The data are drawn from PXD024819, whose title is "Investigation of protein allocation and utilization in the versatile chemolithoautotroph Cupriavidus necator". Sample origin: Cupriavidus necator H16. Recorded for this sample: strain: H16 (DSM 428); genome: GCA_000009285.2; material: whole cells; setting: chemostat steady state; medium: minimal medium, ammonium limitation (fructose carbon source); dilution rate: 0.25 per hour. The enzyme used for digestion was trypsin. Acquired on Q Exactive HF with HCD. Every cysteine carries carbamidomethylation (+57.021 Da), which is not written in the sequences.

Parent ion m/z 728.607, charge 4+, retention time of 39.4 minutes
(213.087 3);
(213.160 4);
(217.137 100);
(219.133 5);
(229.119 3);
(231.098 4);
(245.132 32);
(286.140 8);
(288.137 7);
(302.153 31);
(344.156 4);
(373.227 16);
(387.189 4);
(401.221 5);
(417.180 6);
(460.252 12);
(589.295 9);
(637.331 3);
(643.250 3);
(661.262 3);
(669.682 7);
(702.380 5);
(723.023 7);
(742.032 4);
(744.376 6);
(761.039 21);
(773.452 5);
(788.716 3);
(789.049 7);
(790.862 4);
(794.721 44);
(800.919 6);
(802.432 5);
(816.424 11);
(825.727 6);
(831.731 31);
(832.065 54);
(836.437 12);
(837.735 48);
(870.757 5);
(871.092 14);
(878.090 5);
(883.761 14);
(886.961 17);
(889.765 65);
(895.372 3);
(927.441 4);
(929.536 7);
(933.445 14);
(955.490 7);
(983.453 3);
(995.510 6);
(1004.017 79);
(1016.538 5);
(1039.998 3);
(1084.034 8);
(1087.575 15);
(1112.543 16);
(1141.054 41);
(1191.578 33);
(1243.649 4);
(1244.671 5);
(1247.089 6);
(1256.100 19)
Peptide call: IMGVETGGCPHTAIREDASINLEAVDR
ID confidence: 99%
Lower-ranked matches: none found
Modified residues: only the fixed ones | Explained intensity: 81% | Source protein: Urease accessory protein UreG (ureG, Q0KCP3) | Location: 68-94 | Organism: Cupriavidus necator | Observed mass: 2910.399 Da | Order not shown by the fragments: R15-D17, S19-I20, A24-R27
Assignments:
y4	460.252
y5	589.295
y6	702.380
y7	816.424
y9	1016.538
y10	1087.575
y13++	744.376
y14++	800.919
y15++	836.437
y16++	886.961
y17++	955.490
y17+++	637.331
y18++	1004.017
y18+++	669.682
y19++	1084.034
y19+++	723.023
y20++	1112.543
y20+++	742.032
y21++	1141.054
y21+++	761.039
y22++	1191.578
y22+++	794.721
y23++	1256.100
y23+++	837.735
y24+++	870.757
y25+++	889.765
y26+++	933.445
b2	245.132
b3	302.153
b4	401.221
y18-NH3++	995.510
y23-H2O++	1247.089
b19-NH3++	983.453
a2	217.137
a4	373.227
int ET-H2O	213.087
int VE	229.119
int ET	231.098
int GVE	286.140
int MGV	288.137
int GVET	387.189
int MGVE	417.180
y24+++ isotope	871.092